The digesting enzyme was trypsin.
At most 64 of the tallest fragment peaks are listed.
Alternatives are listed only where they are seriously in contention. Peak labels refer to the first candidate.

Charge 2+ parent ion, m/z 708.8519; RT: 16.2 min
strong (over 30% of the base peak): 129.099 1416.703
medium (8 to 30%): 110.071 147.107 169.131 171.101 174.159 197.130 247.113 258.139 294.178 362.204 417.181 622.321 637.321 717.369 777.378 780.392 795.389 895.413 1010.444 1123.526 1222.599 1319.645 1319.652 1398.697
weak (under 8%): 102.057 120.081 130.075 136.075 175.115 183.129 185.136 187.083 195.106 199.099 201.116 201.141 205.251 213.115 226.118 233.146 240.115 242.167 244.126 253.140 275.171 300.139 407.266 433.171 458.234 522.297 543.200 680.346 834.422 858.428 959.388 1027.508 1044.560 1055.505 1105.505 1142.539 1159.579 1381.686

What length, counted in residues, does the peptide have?
Its length is 13 residues.

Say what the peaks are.
275.171 y2; 362.204 y3; 622.321 y5; 780.392 y7; 895.413 y8; 1010.444 y9; 1123.526 y10; 1222.599 y11; 1319.645 y12; 407.266 b4; 522.297 b5; 637.321 b6; 795.389 b8; 1055.505 b10; 1142.539 b11; 777.378 b8-H2O; 1027.508 a10; 1416.703 precursor; 136.075 immonium Y

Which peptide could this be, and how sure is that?
PPVIDDASPYSQK (very strong)

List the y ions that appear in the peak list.
y2, y3, y5, y7, y8, y9, y10, y11 and y12.